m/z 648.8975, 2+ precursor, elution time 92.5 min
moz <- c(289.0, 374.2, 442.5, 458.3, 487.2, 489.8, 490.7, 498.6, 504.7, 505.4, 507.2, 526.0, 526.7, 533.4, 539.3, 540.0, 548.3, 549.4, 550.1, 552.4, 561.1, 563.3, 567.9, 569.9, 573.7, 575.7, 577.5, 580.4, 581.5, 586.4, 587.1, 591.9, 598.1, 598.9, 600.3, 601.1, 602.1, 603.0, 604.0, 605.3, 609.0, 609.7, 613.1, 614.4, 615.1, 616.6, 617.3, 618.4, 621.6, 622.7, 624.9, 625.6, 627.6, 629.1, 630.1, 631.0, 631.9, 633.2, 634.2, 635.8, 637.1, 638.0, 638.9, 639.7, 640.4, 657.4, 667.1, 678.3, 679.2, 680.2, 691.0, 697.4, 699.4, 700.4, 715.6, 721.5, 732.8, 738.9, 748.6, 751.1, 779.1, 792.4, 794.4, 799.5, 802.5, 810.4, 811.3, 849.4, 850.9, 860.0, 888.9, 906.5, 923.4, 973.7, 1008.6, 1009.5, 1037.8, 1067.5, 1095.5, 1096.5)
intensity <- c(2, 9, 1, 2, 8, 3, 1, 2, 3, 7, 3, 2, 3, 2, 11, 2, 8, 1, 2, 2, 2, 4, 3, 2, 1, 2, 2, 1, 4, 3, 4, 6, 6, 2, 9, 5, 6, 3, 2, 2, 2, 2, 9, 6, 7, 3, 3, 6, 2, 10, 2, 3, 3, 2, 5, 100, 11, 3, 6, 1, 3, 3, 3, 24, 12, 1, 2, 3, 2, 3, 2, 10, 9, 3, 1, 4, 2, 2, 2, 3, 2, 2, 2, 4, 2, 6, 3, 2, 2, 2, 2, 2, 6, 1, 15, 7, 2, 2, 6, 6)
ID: [Carbamidomethyl]-GSSPIVVLLNLK
Match confidence: 0.80
Lower-ranked matches: none of these (0.20)
Observed mass: 1295.780 Da
Fragment matches:
ion	m/z
parent-H2O++	639.7
y9	1008.6
y10-H2O++	539.3
b7	697.4
y3	374.2
y6	699.4
y5	600.3
y10++	548.3
y4	487.2
b8	810.4
b9	923.4
y6 M+1	700.4
b8 M+1	811.3

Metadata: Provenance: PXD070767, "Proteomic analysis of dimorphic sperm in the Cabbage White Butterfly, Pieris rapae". Sample source (organism): Pieris rapae rapae. Conditions of this sample: health: wild-caught adult male. Digestion protease: trypsin. Instrument: Orbitrap Fusion Lumos (fragmentation by CID). The fragment scans are low resolution (about ±0.5 m/z).